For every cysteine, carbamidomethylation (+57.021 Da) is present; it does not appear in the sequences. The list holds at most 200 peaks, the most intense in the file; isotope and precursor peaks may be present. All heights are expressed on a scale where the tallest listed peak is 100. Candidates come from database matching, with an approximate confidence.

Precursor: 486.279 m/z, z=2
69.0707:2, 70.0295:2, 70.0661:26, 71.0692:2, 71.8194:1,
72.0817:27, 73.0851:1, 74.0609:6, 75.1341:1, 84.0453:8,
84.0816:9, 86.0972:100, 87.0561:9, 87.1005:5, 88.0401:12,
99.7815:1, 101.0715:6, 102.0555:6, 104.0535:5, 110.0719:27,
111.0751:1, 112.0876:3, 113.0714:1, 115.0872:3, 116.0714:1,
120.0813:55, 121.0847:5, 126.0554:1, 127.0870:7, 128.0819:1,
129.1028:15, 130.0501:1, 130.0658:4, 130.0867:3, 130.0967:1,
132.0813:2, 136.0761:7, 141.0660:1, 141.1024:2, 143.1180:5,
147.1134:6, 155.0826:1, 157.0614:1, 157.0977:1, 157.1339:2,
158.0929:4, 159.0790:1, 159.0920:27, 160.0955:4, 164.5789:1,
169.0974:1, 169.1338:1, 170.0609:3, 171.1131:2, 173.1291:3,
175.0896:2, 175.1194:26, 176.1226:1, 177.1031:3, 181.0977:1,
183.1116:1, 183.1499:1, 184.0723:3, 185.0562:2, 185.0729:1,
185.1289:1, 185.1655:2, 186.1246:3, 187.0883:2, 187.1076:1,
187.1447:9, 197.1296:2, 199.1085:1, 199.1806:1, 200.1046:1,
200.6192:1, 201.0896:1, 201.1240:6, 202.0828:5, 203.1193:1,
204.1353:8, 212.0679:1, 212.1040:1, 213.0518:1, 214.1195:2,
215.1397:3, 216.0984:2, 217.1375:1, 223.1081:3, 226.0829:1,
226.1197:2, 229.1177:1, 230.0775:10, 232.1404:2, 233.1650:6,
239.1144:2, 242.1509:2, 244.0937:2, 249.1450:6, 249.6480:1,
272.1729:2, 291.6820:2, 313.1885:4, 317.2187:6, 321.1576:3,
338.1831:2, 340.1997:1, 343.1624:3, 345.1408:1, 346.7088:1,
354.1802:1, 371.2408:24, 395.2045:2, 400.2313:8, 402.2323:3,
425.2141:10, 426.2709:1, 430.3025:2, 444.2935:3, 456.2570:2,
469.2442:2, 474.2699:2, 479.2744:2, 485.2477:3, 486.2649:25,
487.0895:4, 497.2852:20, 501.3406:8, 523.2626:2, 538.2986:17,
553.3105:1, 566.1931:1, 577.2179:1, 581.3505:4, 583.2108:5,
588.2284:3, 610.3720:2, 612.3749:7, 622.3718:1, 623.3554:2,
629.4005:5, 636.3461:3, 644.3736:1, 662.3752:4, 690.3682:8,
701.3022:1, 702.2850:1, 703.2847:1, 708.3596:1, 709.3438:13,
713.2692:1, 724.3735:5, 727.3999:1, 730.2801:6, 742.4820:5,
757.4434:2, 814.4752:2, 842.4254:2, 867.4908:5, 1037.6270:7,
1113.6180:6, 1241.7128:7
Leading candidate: NDLQALLGK
Conf.: 99%
Next best: n/a
Mods: none
Chemical formula: C42H74N12O14
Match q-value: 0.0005
Peaks accounted for: 147.11 is y1+ +K; 204.14 is y2+ +G; 317.22 is y3+ +L; 430.30 is y4+ +L; 501.34 is y5+ +A; 629.40 is y6+ +Q; 742.48 is y7+ +L; 230.08 is b2+ +ND; 343.16 is b3+ +L; 129.10 is y1-H2O+; 130.09 is y1-NH3+; 186.12 is y2-H2O+; 187.11 is y2-NH3+; 612.37 is y6-NH3+; 212.07 is b2-H2O+; 213.05 is b2-NH3+; 87.06 is a1+; 202.08 is a2+; 313.19 is int(LQA); 426.27 is int(LQAL); 84.05 is Q-NH3 immonium; 84.08 is K-NH3 immonium; 86.10 is L/I immonium; 88.04 is D immonium; 101.07 is Q immonium; 87.10 is L/I immonium M+1

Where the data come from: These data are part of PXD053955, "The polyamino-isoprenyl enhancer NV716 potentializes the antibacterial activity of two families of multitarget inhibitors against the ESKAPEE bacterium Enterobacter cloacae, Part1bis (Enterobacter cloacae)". The sample was prepared from Enterobacter cloacae. Recorded for this sample: strain: ATCC 23355; material: cell lysate; extract: streptavidin enrichment of click-labelled proteins. The peptides result from digestion with trypsin. The instrument used was Q Exactive Plus. The software merged each recognised isotope cluster into one peak at charge 1.